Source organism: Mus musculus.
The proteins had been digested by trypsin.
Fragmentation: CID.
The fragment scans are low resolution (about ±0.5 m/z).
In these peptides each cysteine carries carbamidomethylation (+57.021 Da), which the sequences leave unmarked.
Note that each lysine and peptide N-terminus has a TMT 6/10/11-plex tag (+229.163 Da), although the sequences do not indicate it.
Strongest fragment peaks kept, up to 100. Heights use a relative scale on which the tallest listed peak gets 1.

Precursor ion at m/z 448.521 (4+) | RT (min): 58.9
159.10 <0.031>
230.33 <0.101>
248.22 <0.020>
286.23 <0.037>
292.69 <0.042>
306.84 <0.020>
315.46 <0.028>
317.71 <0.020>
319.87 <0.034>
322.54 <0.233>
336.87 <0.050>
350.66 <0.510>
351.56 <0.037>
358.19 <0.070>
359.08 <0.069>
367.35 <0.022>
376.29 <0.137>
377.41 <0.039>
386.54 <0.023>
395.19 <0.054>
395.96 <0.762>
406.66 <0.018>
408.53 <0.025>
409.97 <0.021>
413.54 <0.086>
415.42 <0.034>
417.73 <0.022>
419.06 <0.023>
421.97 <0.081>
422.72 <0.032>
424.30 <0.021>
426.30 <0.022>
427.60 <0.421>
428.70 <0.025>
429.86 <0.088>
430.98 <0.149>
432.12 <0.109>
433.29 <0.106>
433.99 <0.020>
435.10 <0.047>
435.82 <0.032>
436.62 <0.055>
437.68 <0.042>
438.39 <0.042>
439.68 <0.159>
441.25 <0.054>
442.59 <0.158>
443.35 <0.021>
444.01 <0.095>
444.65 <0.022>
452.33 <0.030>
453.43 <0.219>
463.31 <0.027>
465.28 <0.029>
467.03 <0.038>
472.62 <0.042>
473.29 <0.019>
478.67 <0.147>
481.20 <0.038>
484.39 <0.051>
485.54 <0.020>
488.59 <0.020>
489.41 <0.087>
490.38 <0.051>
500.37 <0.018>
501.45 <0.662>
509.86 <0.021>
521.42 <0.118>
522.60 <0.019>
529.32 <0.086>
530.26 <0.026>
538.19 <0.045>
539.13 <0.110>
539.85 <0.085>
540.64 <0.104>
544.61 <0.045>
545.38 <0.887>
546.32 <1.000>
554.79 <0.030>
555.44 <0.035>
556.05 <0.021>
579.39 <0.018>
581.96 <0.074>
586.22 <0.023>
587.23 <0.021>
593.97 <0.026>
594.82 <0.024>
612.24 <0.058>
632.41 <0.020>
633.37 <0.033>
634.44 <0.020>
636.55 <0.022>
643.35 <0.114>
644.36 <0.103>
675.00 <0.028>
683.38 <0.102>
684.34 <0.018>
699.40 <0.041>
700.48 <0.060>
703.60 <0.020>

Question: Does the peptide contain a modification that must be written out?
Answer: No, nothing to report.

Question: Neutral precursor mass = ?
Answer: Applying (m/z − 1.00728) × 4 yields 1790.055 Da.

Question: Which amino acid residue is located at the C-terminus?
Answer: Lysine (K).

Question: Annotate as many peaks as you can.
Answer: y1 (376.29), y3++ (395.96), y4++ (453.43), y5++ (546.32), b4 (700.48), b4++ (350.66), b6++ (501.45), immonium W (159.10), y1 13C (377.41)

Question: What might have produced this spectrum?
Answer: RGWAWDGKK (confidence 0.99)

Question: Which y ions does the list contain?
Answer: y1, y3, y4 and y5.

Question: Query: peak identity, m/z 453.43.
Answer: m/z 453.43 is y4++: the last 4 residues (DGKK), charge 2+.